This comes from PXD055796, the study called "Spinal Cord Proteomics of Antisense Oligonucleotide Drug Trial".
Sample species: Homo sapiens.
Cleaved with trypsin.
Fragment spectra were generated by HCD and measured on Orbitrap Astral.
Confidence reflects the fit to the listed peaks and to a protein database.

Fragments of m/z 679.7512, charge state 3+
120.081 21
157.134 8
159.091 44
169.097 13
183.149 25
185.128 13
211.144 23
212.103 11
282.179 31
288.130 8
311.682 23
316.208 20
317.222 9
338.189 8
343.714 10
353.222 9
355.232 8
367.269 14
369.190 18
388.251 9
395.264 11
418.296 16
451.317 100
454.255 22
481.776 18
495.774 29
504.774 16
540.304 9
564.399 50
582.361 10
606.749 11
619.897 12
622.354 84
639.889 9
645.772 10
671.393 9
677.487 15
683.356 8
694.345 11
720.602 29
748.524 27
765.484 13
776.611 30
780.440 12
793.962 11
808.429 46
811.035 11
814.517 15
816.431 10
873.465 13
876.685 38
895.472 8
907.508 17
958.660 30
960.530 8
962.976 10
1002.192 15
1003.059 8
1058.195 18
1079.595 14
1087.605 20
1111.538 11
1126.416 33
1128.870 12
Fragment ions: 159.091 W immonium; 282.179 internal-API; 395.264 internal-PIAL; 451.317 y(1); 564.399 y(2); 622.354 b(3); 677.487 y(3); 748.524 y(4); 780.440 a(4); 808.429 b(4); 907.508 b(5); 958.660 y(6); 1079.595 b(7)
Top hit: [TMTpro]-M[Oxidation]GLWVTAPIALLK[TMTpro]
How sure: confident
Other candidates: none found
Precursor error: -1.7 ppm
Explained intensity: 39%
Cleavages seen: 8 of 12
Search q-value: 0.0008
Neutral mass: 2036.232 Da
Order not shown by the fragments: M1-L3, T6-A7, P8-I9